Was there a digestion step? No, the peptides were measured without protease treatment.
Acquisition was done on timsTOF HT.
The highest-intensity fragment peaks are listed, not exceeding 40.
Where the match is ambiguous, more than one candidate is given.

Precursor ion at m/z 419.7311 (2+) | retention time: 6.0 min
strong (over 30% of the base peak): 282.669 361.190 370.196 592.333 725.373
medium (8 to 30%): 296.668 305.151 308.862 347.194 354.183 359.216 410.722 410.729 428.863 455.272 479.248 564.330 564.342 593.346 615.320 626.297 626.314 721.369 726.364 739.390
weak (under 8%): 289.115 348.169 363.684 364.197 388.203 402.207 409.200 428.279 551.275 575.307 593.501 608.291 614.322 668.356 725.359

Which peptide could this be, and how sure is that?
LGARGHEV
How sure: probable, 95%

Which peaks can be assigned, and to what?
y6 at 668.356, y7 +G at 725.373, b5 at 455.272, b6 +H at 592.333, b6(2+) at 296.668, b7 +E at 721.369, b7(2+) at 361.190, y7-H2O(2+) at 354.183, b6-NH3 at 575.307, parent-H2O(2+) at 410.722

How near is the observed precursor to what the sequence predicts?
The error is +2.3 ppm relative to the theoretical m/z of 419.7301.

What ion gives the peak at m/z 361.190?
m/z 361.190 is identified as b7(2+), representing the first 7 residues (LGARGHE), charge 2+.